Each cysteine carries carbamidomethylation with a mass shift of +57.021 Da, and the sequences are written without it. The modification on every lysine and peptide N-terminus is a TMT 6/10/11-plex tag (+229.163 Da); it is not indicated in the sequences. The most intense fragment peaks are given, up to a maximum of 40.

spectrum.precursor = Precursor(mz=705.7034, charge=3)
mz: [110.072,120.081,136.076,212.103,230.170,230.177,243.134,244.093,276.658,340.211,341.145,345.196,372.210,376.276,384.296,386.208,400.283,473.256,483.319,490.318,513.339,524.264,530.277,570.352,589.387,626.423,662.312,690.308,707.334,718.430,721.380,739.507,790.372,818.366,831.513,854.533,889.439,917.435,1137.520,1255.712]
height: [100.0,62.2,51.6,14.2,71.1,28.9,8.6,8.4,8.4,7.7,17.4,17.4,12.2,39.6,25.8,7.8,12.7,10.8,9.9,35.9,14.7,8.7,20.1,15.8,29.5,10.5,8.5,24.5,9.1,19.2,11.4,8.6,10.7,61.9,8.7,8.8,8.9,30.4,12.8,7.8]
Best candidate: NEGCQVYGFLEVNK
Posterior probability: 99%
Elemental formula: C88[13C]8H149N21[15N]2O28S; Monoisotopic mass: 2114.0872 Da; Precursor mass error: +0.5 ppm; Matched intensity: 58%; Backbone bonds with an ion: 11 of 13; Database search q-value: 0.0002; Organism: Homo sapiens; Observed mass: 2114.088 Da
Peaks accounted for: whole tag 230.170 | imm. F 120.081 | b5 818.366 | imm. Y 136.076 | y1 376.276 | y2 490.318 | b6 917.435 | y3 589.387 | b4 690.308 | b3 530.277 | y4 718.430 | b8 1137.520 | b2 473.256 | a5 790.372 | a6 889.439 | y5 831.513 | internal LE 243.134 | a4 662.312

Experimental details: This sample is of Homo sapiens origin. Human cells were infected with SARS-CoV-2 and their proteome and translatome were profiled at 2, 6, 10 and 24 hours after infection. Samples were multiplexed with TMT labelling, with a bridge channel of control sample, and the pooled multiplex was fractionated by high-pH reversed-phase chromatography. Experimental condition: run type: fraction series; material: cells; fraction: 4. Proteins were subjected to digestion with trypsin. Instrument and fragmentation method: Q Exactive HF, HCD.